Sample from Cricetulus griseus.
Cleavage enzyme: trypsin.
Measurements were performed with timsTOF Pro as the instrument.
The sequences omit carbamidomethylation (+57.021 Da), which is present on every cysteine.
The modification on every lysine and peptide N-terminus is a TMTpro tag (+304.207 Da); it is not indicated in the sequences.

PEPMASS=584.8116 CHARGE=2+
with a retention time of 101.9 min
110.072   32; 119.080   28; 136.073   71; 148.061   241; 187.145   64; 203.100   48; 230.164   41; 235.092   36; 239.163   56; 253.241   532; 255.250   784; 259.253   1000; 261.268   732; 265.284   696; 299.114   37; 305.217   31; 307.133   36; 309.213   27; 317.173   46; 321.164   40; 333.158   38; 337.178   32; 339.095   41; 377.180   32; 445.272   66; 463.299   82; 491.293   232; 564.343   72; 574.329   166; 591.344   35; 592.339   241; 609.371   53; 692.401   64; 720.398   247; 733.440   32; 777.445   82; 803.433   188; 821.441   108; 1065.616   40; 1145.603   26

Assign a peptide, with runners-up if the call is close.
{"WTQTLSE": "99%"}

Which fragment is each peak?
y1 +E at 148.061, y2 +S at 235.092, b1 +W at 491.293, b2 +T at 592.339, b3 +Q at 720.398, b4 +T at 821.441, b2-H2O at 574.329, b4-H2O at 803.433, a1 at 463.299, a2 at 564.343, a3 at 692.401

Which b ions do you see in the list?
b1, b2, b3 and b4.

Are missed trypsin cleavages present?
No site was missed.